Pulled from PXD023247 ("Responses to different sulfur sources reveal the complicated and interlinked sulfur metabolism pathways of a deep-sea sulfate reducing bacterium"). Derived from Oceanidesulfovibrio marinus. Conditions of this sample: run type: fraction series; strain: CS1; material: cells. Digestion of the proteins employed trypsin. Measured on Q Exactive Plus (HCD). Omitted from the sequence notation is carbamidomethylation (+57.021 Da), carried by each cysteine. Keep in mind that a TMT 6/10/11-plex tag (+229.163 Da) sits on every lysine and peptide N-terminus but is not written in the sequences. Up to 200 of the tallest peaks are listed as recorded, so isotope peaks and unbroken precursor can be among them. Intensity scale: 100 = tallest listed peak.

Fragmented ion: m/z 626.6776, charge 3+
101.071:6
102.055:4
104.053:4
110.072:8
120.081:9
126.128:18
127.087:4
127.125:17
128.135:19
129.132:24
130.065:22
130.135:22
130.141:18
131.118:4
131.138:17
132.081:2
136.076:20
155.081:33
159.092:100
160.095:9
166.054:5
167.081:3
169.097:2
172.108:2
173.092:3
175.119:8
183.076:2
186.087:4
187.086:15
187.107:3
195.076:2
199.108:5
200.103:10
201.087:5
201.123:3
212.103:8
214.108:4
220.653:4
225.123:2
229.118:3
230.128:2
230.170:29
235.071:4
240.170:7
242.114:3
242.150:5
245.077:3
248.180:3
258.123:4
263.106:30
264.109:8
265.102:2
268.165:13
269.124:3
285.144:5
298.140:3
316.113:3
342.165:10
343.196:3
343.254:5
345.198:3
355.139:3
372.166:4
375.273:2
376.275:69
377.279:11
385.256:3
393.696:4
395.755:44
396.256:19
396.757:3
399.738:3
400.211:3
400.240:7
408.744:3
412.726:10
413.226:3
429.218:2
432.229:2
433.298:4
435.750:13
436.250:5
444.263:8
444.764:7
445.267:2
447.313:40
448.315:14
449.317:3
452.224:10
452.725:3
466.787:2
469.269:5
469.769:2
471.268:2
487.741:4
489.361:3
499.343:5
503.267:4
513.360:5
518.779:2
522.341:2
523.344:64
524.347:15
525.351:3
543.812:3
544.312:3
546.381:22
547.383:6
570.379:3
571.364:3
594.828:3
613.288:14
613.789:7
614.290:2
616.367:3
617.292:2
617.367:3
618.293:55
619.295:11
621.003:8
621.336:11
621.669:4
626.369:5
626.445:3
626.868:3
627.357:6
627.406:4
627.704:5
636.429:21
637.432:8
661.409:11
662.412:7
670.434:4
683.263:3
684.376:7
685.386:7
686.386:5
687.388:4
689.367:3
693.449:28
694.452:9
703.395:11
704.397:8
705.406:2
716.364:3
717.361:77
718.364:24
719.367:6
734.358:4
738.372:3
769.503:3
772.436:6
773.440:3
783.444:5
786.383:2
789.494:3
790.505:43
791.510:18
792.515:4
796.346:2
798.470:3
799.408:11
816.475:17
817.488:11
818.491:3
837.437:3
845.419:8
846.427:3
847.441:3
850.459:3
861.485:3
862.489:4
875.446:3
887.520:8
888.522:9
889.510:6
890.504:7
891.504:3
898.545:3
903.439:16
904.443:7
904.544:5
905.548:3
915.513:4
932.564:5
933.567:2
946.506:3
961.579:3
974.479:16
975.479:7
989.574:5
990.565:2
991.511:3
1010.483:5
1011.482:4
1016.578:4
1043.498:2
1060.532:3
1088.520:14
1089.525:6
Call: DSADVWANPGLFK
Match probability: 99%
PTMs: only the fixed ones | Error: +1.1 ppm | Intensity explained: 57% | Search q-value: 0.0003 | Organism: Oceanidesulfovibrio marinus
Identified fragments: 376.275 [y1], 523.344 [y2], 636.429 [y3], 693.449 [y4], 790.505 [y5], 395.755 [y5^2], 904.544 [y6], 345.198 [b1], 432.229 [b2], 503.267 [b3], 618.293 [b4], 717.361 [b5], 903.439 [b6], 974.479 [b7], 1088.520 [b8], 887.520 [y6-NH3], 444.263 [y6-NH3^2], 689.367 [a5], 875.446 [a6], 1060.532 [a8], 621.003 [precursor-NH3^3], 127.087 [int PG-CO], 155.081 [int PG], 186.087 [int AN], 212.103 [int NP], 230.128 [int WA-CO], 258.123 [int WA], 268.165 [int PGL], 269.124 [int NPG], 372.166 [int WAN], 120.081 [immonium F], 159.092 [immonium W], 230.170 [tag ion], 126.128 [tag reporter], 127.125 [tag reporter], 128.135 [tag reporter], 129.132 [tag reporter], 130.135 [tag reporter], 130.141 [tag reporter], 131.138 [tag reporter], 160.095 [immonium W M+1], 377.279 [y1 M+1], 396.256 [y5^2 M+1], 396.757 [y5^2 M+2], 444.764 [y6-NH3^2 M+1], 445.267 [y6-NH3^2 M+2], 524.347 [y2 M+1], 525.351 [y2 M+2], 619.295 [b4 M+1], 621.336 [precursor-NH3^3 M+1], 621.669 [precursor-NH3^3 M+2], 637.432 [y3 M+1], 694.452 [y4 M+1], 718.364 [b5 M+1], 719.367 [b5 M+2], 791.510 [y5 M+1], 792.515 [y5 M+2], 904.443 [b6 M+1], 905.548 [y6 M+1], 975.479 [b7 M+1], 1089.525 [b8 M+1]